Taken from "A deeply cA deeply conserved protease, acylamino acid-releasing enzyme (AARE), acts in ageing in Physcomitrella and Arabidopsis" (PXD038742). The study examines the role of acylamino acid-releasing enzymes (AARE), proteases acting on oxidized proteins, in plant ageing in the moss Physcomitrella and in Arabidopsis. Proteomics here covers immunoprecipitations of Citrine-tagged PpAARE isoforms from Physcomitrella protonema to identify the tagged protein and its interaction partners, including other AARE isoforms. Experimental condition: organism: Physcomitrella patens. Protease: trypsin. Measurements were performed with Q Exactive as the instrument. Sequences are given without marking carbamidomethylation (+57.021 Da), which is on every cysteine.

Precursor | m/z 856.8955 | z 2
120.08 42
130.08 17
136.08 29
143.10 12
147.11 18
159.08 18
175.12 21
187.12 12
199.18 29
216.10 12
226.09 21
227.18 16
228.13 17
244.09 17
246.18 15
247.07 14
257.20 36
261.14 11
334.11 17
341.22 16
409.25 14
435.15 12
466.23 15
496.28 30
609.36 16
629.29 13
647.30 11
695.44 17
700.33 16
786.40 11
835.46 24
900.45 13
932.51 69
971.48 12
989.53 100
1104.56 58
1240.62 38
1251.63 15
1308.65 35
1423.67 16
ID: ASMDGFDGPPELSYVK
Probability correct: 0.99
Could also be: n/a
Elemental formula: C76H113N17O26S
Explained intensity: 57%
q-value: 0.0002
From protein: MHD1 domain-containing protein (LOC112284881, A0A2K1KCV6)
Measured neutral mass: 1711.776 Da
Peaks accounted for:
120.08  imm F
136.08  imm Y
147.11  y1
246.18  y2
247.07  int. MD
334.11  int. SMD
409.25  y3
435.15  int. DGFD
496.28  y4
609.36  y5
835.46  y7
932.51  y8
989.53  y9
1104.56  y10
1251.63  y11
1308.65  y12
1423.67  y13